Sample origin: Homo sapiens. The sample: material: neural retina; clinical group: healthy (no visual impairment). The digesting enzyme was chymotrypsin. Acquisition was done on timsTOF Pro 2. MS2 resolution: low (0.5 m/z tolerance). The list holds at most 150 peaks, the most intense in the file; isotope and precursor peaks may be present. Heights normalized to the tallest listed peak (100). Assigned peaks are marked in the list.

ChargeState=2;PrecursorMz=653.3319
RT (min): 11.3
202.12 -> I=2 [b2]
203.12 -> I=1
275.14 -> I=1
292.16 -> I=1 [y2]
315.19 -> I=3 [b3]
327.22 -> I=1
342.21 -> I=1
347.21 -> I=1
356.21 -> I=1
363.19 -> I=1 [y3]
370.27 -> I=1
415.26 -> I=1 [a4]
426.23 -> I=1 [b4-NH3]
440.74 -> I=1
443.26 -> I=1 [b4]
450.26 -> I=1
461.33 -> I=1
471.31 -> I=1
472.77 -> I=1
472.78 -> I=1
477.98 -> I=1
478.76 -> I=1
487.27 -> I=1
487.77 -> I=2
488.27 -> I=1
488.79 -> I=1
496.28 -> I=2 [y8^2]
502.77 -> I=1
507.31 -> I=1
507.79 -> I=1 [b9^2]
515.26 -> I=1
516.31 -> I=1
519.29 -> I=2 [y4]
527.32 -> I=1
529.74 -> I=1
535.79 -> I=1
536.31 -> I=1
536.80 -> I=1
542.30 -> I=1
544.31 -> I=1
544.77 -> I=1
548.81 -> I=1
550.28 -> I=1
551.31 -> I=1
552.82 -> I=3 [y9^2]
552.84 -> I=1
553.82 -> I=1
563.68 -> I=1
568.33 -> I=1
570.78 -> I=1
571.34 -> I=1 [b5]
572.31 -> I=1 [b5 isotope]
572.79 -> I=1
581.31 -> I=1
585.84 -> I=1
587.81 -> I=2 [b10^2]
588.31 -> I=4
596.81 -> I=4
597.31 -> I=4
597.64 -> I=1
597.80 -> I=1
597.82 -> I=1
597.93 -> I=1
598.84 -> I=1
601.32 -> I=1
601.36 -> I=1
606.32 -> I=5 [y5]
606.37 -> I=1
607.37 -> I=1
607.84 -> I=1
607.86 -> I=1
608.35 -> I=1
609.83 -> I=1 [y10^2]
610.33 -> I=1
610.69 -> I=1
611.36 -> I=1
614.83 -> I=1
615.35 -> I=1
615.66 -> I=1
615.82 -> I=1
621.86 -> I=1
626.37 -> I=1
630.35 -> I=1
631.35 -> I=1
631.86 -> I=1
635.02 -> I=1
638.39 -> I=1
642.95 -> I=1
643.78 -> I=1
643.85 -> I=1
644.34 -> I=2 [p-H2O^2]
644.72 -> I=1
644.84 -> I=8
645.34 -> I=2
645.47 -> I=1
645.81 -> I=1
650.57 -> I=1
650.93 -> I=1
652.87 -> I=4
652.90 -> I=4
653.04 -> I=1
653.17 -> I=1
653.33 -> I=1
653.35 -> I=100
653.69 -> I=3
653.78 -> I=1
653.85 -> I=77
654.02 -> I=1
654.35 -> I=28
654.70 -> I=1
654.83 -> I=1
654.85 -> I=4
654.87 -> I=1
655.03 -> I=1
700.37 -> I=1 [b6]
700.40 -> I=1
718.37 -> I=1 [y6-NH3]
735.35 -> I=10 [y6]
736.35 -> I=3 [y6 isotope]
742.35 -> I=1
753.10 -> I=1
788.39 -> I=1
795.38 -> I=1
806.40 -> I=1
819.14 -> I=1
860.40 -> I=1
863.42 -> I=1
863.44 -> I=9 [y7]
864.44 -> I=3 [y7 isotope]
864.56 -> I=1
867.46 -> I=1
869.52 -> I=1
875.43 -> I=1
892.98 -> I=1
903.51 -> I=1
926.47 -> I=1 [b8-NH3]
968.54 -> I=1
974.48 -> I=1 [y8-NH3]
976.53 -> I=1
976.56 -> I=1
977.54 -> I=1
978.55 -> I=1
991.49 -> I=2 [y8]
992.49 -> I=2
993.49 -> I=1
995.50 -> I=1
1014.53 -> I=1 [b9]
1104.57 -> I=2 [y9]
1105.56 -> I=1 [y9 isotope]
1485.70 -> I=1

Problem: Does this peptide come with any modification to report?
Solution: Yes, the peptide has carbamidomethylation on C10.

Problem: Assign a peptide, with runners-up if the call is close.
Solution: SNLQKESRAC[+57.0215]L
ID confidence: 99%

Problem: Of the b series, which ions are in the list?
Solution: b2, b3, b4, b5, b6, b9 and b10.

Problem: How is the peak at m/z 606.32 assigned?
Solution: Ion: y5. m/z: 606.32. Corresponds to the last 5 residues (SRACL), charge 1+.

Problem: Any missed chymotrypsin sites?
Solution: 1 in total, after L3.

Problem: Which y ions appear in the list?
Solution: y2, y3, y4, y5, y6, y7, y8, y9 and y10.